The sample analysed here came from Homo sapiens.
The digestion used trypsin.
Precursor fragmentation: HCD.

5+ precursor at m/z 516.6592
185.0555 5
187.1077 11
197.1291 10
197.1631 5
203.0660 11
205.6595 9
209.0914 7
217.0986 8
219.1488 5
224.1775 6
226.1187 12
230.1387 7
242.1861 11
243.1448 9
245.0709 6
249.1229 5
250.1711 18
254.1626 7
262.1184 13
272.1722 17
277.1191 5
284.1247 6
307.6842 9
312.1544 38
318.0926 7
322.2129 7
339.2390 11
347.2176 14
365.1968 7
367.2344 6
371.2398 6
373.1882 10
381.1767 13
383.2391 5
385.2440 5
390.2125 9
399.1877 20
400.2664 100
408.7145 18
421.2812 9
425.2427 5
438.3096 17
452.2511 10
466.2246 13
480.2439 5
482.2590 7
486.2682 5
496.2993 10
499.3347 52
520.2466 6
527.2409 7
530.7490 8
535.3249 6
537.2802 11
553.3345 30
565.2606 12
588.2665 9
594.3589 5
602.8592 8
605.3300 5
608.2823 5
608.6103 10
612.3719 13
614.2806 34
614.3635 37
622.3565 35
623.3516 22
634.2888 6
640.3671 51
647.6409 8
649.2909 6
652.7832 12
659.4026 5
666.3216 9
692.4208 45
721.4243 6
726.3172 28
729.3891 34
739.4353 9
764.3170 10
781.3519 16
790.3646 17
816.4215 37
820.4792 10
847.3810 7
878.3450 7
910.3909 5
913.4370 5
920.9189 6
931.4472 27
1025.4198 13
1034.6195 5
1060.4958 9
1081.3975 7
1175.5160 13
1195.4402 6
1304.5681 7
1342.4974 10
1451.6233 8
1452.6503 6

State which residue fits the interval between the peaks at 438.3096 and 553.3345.
The residue mass of aspartate (D) is 115.0269, which matches the gap of 115.0249.

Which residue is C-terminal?
The residue is lysine (K).

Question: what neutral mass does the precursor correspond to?
By the relation M = (m/z − 1.00728) × 5, M is 2578.260 Da.

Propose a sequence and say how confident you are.
KLPVDSVFNKFEDEDSDDVPRK (99%)

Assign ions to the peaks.
400.2664 y3 | 499.3347 y4 | 250.1711 y4++ | 614.3635 y5 | 307.6842 y5++ | 729.3891 y6 | 365.1968 y6++ | 816.4215 y7 | 408.7145 y7++ | 931.4472 y8 | 466.2246 y8++ | 1060.4958 y9 | 530.7490 y9++ | 1175.5160 y10 | 588.2665 y10++ | 1304.5681 y11 | 652.7832 y11++ | 1451.6233 y12 | 726.3172 y12++ | 790.3646 y13++ | 527.2409 y13+++ | 847.3810 y14++ | 565.2606 y14+++ | 920.9189 y15++ | 614.2806 y15+++ | 242.1861 b2 | 339.2390 b3 | 438.3096 b4 | 553.3345 b5 | 640.3671 b6 | 739.4353 b7 | 383.2391 y3-NH3 | 913.4370 y8-H2O | 781.3519 y13-H2O++ | 224.1775 b2-H2O | 322.2129 b3-NH3 | 421.2812 b4-NH3 | 535.3249 b5-H2O | 622.3565 b6-H2O | 721.4243 b7-H2O | 612.3719 a6 | 185.0555 int DS-H2O | 187.1077 int SV | 197.1291 int PV | 203.0660 int DS | 243.1448 int NK | 249.1229 int FE-CO | 254.1626 int PR | 262.1184 int FN | 277.1191 int FE | 312.1544 int PVD | 318.0926 int DSD | 390.2125 int FNK | 399.1877 int PVDS | 537.2802 int FNKF

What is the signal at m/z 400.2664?
Peak at m/z 400.2664, assigned y3: the last 3 residues (PRK), charge 1+.

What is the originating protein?
RNA-binding protein 25 (RBM25, P49756), residues 688 to 709.